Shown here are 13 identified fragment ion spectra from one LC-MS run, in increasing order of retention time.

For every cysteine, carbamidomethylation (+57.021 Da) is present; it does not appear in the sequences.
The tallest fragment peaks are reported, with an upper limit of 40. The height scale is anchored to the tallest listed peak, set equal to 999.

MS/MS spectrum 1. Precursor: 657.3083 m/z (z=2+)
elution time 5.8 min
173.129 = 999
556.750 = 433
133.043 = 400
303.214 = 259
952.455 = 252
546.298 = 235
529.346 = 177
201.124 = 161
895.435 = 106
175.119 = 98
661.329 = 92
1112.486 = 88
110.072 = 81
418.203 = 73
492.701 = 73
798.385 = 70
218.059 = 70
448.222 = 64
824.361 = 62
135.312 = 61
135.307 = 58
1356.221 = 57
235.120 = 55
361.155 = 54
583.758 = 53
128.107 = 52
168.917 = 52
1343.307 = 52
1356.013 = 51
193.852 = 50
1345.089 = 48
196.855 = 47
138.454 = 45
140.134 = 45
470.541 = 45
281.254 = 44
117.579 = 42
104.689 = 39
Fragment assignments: {"110.072": "immonium H", "133.043": "immonium C(cam)", "173.129": "a2", "201.124": "b2", "218.059": "int. CG", "235.120": "int. PH", "303.214": "y2", "361.155": "b3", "448.222": "y7++", "546.298": "y4", "556.750": "y9++", "583.758": "b10++", "661.329": "y5", "798.385": "y6", "895.435": "y7", "952.455": "y8", "1112.486": "y9"}
Candidates:
1. SICGPHDQDRK at M+1	0.99
Modifications: only the fixed ones
Bond coverage: 8 of 10
Species: Mus musculus
Precursor neutral mass: 1312.602 Da (M+1 peak)
Residues whose order the peaks leave open: S1-I2, Q8-D9

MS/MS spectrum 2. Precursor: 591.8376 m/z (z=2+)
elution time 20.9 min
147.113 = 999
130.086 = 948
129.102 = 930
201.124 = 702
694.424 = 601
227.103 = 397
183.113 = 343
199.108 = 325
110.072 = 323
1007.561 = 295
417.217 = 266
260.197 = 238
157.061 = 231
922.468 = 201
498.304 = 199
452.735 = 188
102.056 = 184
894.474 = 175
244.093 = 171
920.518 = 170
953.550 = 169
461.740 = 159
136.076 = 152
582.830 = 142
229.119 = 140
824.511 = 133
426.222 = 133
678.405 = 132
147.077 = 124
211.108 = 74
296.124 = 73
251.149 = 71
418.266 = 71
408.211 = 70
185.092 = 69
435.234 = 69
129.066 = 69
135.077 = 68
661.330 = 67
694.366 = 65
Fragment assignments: {"102.056": "a1", "110.072": "immonium H", "129.102": "y1-H2O", "130.086": "y1-NH3", "147.113": "y1", "201.124": "a2", "211.108": "b2-H2O", "229.119": "b2", "260.197": "y2", "417.217": "b7-H2O++", "418.266": "y4", "426.222": "b7++", "452.735": "b8-H2O++", "461.740": "b8++", "824.511": "y7", "894.474": "a8", "922.468": "b8", "953.550": "y8"}
Candidates:
1. EVEHRLSALK at M+1	0.99
Modifications: none
Bond coverage: 6 of 9
Species: Mus musculus
Precursor neutral mass: 1181.661 Da (M+1 peak)
Residues whose order the peaks leave open: E1-V2, H4-L6

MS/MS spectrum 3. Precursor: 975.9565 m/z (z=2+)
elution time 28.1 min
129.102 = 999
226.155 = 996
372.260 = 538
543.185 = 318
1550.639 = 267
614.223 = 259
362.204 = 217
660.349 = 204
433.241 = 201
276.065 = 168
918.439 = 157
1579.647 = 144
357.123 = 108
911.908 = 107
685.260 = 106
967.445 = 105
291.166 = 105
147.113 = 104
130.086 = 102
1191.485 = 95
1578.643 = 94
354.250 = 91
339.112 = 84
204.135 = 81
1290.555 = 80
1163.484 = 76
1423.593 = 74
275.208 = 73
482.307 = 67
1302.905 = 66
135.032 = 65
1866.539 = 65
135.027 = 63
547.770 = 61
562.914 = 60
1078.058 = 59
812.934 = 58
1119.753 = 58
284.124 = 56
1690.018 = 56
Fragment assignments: {"129.102": "y1-H2O", "130.086": "y1-NH3", "147.113": "y1", "275.208": "y2", "276.065": "b2", "354.250": "y3-H2O", "357.123": "b3-H2O", "372.260": "y3", "482.307": "y4-H2O", "660.349": "y5", "1163.484": "a11", "1191.485": "b11", "1290.555": "b12", "1578.643": "b14", "1579.647": "b14 isotope"}
Candidates:
1. DCVCREGGSGIVCQPKK at M+1	0.90
Modifications: only the fixed ones
Bond coverage: 6 of 16
Precursor neutral mass: 1949.898 Da (M+1 peak)
Residues whose order the peaks leave open: D1-C2, V3-I11, C13-Q14

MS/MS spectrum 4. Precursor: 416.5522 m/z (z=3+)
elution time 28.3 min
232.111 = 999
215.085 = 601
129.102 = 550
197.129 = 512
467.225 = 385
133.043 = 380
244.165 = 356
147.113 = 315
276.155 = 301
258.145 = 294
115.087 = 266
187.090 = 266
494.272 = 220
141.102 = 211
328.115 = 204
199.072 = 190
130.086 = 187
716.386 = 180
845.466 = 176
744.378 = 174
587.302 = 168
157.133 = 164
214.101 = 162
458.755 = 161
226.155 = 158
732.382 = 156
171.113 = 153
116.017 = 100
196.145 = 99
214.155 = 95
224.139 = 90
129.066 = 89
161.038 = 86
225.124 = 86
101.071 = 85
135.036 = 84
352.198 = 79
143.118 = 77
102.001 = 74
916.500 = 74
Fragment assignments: {"129.102": "y1-H2O", "130.086": "y1-NH3", "133.043": "a1", "147.113": "y1", "226.155": "y2-H2O", "232.111": "a2", "244.165": "y2", "458.755": "y8++", "494.272": "y9++", "732.382": "y6", "845.466": "y7", "916.500": "y8"}
Candidates:
1. CVAALTRACPK at M+1	0.99
Modifications: only the fixed ones
Bond coverage: 6 of 10
Species: Mus musculus
Precursor neutral mass: 1246.635 Da (M+1 peak)
Residues whose order the peaks leave open: C1-V2, T6-C9

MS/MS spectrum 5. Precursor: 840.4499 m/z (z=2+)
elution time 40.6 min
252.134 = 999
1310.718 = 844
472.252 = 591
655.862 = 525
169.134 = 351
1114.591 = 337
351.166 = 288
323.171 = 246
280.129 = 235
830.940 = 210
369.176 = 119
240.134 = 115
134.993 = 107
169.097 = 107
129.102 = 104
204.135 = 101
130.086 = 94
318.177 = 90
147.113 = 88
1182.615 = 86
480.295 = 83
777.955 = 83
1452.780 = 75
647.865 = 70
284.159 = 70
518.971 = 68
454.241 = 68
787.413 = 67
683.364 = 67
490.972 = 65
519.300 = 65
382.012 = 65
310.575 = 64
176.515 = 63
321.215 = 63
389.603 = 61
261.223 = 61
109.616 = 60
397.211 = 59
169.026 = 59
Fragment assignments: {"129.102": "y1-H2O", "130.086": "y1-NH3", "147.113": "y1", "169.097": "int. PA", "204.135": "y2", "240.134": "int. PAA", "280.129": "b3-H2O", "284.159": "int. PVS", "318.177": "y4", "351.166": "b4-H2O", "369.176": "b4", "472.252": "y6", "655.862": "y14++", "830.940": "precursor-H2O++", "1114.591": "y12", "1310.718": "y14", "1452.780": "y16"}
Candidates:
1. EPAAPVSIQRSAPGGGGK at M+1	0.90
Modifications: none
Bond coverage: 7 of 17
Species: Mus musculus
Precursor neutral mass: 1678.885 Da (M+1 peak)
Residues whose order the peaks leave open: E1-P2, P5-V6, S7-A12, P13-G14

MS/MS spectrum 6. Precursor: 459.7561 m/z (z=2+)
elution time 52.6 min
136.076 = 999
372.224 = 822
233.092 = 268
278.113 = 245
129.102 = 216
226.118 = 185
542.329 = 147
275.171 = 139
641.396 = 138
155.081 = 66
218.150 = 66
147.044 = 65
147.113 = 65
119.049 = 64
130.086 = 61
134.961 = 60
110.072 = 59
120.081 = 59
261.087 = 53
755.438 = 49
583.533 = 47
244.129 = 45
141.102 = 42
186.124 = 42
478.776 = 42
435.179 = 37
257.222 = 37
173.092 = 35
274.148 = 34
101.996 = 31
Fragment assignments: {"129.102": "y1-H2O", "130.086": "y1-NH3", "136.076": "immonium Y", "147.113": "y1", "155.081": "int. PG", "218.150": "y2", "226.118": "int. PGA", "261.087": "b2-NH3", "275.171": "y3", "278.113": "b2", "372.224": "y4", "542.329": "y6", "641.396": "y7", "755.438": "y8"}
Candidates:
1. YNVGLPGAK	0.99
Modifications: none
Bond coverage: 7 of 8
Species: Mus musculus
Precursor neutral mass: 917.498 Da
Residues whose order the peaks leave open: G4-L5

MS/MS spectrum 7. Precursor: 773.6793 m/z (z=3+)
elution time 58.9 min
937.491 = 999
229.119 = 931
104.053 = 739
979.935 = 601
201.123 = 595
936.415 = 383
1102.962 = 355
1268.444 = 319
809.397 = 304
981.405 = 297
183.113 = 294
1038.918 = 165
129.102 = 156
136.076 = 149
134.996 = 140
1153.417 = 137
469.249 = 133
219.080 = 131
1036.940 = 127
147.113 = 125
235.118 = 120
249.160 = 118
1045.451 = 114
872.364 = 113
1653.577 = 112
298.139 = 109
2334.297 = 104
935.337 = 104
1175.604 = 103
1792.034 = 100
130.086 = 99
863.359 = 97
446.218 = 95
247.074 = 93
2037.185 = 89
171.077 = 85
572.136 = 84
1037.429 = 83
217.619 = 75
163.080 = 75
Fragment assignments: {"104.053": "immonium M", "129.102": "y1-H2O", "130.086": "y1-NH3", "136.076": "immonium Y", "147.113": "y1", "201.123": "a2", "219.080": "int. MS", "229.119": "b2", "247.074": "int. DM", "446.218": "y3-NH3", "469.249": "y7++", "936.415": "y15++", "937.491": "y7", "979.935": "y16++", "1036.940": "y17-NH3++", "1045.451": "y17++", "1102.962": "y18++"}
Candidates:
1. IDMSSNNGCMRDPTLYRCK at M+1	0.90
Modifications: only the fixed ones
Bond coverage: 6 of 18
Species: Mus musculus
Precursor neutral mass: 2318.016 Da (M+1 peak)
Residues whose order the peaks leave open: S5-D12, P13-C18

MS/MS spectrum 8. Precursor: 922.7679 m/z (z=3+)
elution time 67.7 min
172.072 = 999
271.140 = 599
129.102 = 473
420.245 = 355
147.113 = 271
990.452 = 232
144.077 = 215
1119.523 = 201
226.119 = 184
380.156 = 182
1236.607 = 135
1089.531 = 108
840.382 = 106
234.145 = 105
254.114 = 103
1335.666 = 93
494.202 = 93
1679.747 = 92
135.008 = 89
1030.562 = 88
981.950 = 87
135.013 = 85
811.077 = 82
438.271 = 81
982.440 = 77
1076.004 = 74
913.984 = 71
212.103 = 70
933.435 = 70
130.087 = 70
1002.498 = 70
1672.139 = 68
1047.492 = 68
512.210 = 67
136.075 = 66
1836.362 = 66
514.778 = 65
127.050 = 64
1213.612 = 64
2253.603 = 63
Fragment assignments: {"129.102": "y1-H2O", "130.087": "y1-NH3", "144.077": "a2", "147.113": "y1", "172.072": "b2", "234.145": "y2", "254.114": "b3-NH3", "271.140": "b3", "420.245": "y4", "512.210": "b6-NH3", "840.382": "y15++", "933.435": "y17++", "981.950": "y19-NH3++", "990.452": "y19++", "1002.498": "y9", "1089.531": "y10", "1236.607": "y11", "1335.666": "y12"}
Candidates:
1. NGVGNSSGLGGSVNDDVFSSSRHDSVSK at M+1	0.90
Modifications: none
Bond coverage: 12 of 27
Species: Mus musculus
Precursor neutral mass: 2765.282 Da (M+1 peak)
Residues whose order the peaks leave open: N1-G2, G4-L9, S12-V13, N14-D16, S20-D24, S25-V26

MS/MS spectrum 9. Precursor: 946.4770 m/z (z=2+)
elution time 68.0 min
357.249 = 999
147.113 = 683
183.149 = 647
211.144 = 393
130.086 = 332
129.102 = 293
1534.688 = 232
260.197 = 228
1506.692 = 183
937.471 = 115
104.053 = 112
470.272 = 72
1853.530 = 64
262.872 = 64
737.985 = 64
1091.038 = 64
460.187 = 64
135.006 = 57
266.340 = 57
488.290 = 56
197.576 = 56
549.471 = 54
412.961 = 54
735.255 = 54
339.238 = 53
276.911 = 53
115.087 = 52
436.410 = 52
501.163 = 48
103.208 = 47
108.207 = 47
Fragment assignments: {"104.053": "immonium M", "129.102": "y1-H2O", "130.086": "y1-NH3", "147.113": "y1", "183.149": "int. PI-CO", "211.144": "int. PI", "260.197": "y2", "339.238": "y3-H2O", "357.249": "y3", "470.272": "b4", "488.290": "y4", "1534.688": "b14"}
Candidates:
1. EALRAGLNCSTETMPIK at M+1	0.90
Modifications: only the fixed ones
Bond coverage: 5 of 16
Species: Mus musculus
Precursor neutral mass: 1890.939 Da (M+1 peak)
Residues whose order the peaks leave open: E1-R4, A5-T13

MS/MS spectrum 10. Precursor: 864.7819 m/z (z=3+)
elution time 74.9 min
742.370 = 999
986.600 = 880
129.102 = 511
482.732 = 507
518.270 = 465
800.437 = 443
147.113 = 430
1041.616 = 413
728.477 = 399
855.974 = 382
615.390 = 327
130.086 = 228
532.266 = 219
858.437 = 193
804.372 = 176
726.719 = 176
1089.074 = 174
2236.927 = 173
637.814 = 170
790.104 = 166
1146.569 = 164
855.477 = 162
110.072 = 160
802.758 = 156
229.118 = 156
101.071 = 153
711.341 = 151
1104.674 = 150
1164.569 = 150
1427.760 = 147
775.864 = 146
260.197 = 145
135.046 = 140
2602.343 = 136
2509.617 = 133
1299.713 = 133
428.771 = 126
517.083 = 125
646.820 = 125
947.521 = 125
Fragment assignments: {"101.071": "immonium Q", "110.072": "immonium H", "129.102": "y1-H2O", "130.086": "y1-NH3", "147.113": "y1", "229.118": "int. DL", "260.197": "y2", "428.771": "y7++", "482.732": "b8++", "532.266": "b9++", "615.390": "y5", "637.814": "b11-H2O++", "646.820": "b11++", "711.341": "b12++", "728.477": "y6", "775.864": "b13++", "804.372": "b14++", "858.437": "precursor-H2O+++", "947.521": "y16-H2O++", "1041.616": "y9", "1089.074": "y18++", "1146.569": "b10-H2O", "1164.569": "b10", "1427.760": "y12"}
Candidates:
1. ADLDHQRQVTQEEGQQLARQLK at M+1	0.99
Modifications: none
Bond coverage: 13 of 21
Species: Mus musculus
Precursor neutral mass: 2591.324 Da (M+1 peak)
Residues whose order the peaks leave open: A1-D4, H5-Q8, A18-Q20

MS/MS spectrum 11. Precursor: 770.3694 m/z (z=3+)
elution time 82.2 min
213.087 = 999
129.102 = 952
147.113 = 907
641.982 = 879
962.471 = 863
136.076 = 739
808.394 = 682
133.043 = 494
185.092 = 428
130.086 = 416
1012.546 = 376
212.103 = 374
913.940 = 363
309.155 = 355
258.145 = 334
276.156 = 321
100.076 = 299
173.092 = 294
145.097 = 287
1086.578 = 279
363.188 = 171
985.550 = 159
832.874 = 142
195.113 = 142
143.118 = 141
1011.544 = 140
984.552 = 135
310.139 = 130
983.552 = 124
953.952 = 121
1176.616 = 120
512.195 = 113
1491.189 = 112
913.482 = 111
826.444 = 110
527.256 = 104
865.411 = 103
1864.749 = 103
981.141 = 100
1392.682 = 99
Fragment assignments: {"129.102": "y1-H2O", "130.086": "y1-NH3", "133.043": "immonium C(cam)", "145.097": "a2", "147.113": "y1", "173.092": "b2", "309.155": "int. PPN", "310.139": "int. PDP", "808.394": "y13++", "865.411": "y14++", "913.940": "y15++", "953.952": "y16-NH3++", "962.471": "y16++", "1086.578": "y8"}
Candidates:
1. ATPDPPNPSGQCPICRWNLK at M+1	0.90
Modifications: only the fixed ones
Bond coverage: 7 of 19
Species: Mus musculus
Precursor neutral mass: 2308.086 Da (M+1 peak)
Residues whose order the peaks leave open: A1-T2, P3-D4, P8-C12, P13-L19

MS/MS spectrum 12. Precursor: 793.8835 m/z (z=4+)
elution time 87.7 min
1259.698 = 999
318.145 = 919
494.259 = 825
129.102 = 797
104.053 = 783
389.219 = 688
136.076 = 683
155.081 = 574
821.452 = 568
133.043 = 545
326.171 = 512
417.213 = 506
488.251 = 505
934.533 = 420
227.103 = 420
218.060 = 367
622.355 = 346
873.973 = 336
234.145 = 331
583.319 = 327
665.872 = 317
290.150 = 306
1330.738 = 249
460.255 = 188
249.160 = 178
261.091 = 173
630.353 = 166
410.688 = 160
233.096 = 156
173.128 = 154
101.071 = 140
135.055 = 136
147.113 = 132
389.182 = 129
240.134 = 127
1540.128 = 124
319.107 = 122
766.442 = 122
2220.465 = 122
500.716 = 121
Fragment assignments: {"101.071": "immonium Q", "104.053": "immonium M", "129.102": "y1-H2O", "133.043": "immonium C(cam)", "136.076": "immonium Y", "147.113": "y1", "155.081": "int. PG", "218.060": "int. CG", "227.103": "int. PE", "233.096": "a2", "234.145": "y2", "261.091": "b2", "318.145": "int. PGY", "319.107": "int. CGT", "326.171": "int. PEV", "389.219": "int. KPY", "417.213": "int. PGYV", "488.251": "int. PGYVA", "494.259": "y4", "622.355": "y5", "630.353": "y11++", "665.872": "y12++", "821.452": "y7", "873.973": "y16++", "934.533": "y8", "1259.698": "y11", "1330.738": "y12"}
Candidates:
1. MEGKGDVMSTACGTPGYVAPEVLAQKPYSK at M+1	0.90
Modifications: only the fixed ones
Bond coverage: 10 of 29
Species: Mus musculus
Precursor neutral mass: 3171.505 Da (M+1 peak)
Residues whose order the peaks leave open: M1-E2, G3-T14, P15-V18, P20-V22, A24-Q25, P27-Y28

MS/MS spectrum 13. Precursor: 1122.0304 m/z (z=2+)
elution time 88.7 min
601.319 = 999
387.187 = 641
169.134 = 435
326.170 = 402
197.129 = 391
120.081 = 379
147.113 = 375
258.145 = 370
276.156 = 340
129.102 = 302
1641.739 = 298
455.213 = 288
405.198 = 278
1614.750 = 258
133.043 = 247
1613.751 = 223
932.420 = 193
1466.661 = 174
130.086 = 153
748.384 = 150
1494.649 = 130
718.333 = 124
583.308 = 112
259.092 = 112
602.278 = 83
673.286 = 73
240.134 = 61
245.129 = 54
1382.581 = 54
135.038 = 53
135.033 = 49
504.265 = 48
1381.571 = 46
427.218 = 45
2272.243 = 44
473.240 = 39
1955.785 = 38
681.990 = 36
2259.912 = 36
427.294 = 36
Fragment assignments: {"120.081": "immonium F", "129.102": "y1-H2O", "130.086": "y1-NH3", "133.043": "immonium C(cam)", "147.113": "y1", "169.134": "int. PV-CO", "197.129": "int. PV", "245.129": "int. FP", "258.145": "y2-H2O", "259.092": "int. EE", "276.156": "y2", "326.170": "int. PVE", "387.187": "y3-H2O", "405.198": "y3", "455.213": "int. PVEE", "473.240": "int. FPVE", "504.265": "y4", "583.308": "y5-H2O", "601.319": "y5", "602.278": "b12-H2O++", "718.333": "b7", "748.384": "y6", "932.420": "b9", "1381.571": "b13", "1382.581": "b13 isotope", "1494.649": "b14", "1641.739": "b15"}
Candidates:
1. GSCGLSRVDSTTCLFPVEEK at M+1	0.90
Modifications: only the fixed ones
Bond coverage: 9 of 19
Species: Mus musculus
Precursor neutral mass: 2242.046 Da (M+1 peak)
Residues whose order the peaks leave open: G1-R7, V8-D9, S10-C13

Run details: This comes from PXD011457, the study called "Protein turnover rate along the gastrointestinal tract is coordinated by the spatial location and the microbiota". Sample from Mus musculus. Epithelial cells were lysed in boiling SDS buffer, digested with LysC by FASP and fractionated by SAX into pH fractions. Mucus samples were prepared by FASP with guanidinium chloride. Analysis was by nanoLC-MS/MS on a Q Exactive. Sample conditions: fraction: SAX fraction pH 11. Fragmentation used: HCD.